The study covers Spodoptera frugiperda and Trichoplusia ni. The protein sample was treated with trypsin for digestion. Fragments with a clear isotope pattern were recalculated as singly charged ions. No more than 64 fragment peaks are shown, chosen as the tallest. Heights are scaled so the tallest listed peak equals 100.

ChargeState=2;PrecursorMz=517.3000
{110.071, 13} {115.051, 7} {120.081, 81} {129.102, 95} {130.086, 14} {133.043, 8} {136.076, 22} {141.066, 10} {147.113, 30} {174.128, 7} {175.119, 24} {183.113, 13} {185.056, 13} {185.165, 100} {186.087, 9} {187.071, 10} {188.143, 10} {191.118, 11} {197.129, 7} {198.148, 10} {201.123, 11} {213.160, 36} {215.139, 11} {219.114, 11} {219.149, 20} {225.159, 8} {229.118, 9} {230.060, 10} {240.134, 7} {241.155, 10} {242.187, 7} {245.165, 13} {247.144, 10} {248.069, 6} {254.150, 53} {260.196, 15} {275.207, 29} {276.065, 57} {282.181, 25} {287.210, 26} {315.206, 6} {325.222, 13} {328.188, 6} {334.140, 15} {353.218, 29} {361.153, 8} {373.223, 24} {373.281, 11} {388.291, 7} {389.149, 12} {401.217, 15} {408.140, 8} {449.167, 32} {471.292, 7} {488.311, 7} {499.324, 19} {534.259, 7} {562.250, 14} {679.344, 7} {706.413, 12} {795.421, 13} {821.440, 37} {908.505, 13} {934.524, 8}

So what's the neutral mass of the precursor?
The expression (m/z − 1.00728) × 2 evaluates to 1032.585 Da.

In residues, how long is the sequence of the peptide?
9 amino acid residues.

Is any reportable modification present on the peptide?
The answer is no.

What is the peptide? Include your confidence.
VLDAFDLLK (high, 99%)

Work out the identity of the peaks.
F immonium 120.081; y1-H2O 129.102; y1-NH3 130.086; y1 147.113; a2 185.165; b2 213.160; y2-H2O 242.187; y2 260.196; b3 328.188; internal DAF 334.140; y3 373.281; internal DAFD 449.167; y4 488.311; y6 706.413; y7 821.440; y8 934.524